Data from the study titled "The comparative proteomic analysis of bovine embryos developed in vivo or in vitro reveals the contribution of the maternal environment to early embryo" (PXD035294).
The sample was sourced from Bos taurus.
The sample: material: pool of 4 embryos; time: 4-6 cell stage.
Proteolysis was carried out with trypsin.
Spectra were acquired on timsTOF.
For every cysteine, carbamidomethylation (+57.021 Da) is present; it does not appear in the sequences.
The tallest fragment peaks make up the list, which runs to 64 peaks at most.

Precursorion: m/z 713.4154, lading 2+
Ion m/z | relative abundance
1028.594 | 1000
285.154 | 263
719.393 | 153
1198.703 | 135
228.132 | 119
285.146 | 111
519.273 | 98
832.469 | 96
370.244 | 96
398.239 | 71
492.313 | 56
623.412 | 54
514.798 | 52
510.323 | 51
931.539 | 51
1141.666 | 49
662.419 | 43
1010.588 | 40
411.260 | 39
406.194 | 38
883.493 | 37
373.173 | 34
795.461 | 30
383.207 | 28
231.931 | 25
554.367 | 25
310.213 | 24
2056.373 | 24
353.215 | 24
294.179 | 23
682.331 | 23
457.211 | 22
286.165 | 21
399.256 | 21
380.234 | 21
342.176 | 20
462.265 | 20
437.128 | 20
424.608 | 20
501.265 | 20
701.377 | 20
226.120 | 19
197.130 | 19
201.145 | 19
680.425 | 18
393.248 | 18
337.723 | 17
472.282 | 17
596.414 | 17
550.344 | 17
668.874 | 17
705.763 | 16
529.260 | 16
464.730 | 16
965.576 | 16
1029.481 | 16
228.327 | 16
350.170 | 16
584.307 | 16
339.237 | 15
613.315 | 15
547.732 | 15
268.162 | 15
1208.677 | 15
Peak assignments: y4 406.19 | y5 519.27 | y7 719.39 | y8 832.47 | y9 931.54 | y10 1028.59 | y10(2+) 514.80 | y11 1141.67 | y12 1198.70 | b2 228.13 | b3 285.15 | b4 398.24 | y5-H2O 501.27 | y7-H2O 701.38 | y10-H2O 1010.59 | b4-H2O 380.23 | a4 370.24 | int. GIP 268.16 | int. IPV 310.21 | int. PVIT 411.26 | int. PVITV 510.32 | int. PVITVL 623.41
Proposed peptide: NLGIPVITVLGDSK, high
Mods: none
Share of listed intensity explained: 72%
Protein: Cytoskeleton-associated protein 5 (CKAP5, A0AAA9T894)
Protein positions: 941-954
Protein's organism: Bos taurus
Observed mass: 1424.816 Da
Residues the ladder does not order: N1-L2, T8-V9, G11-K14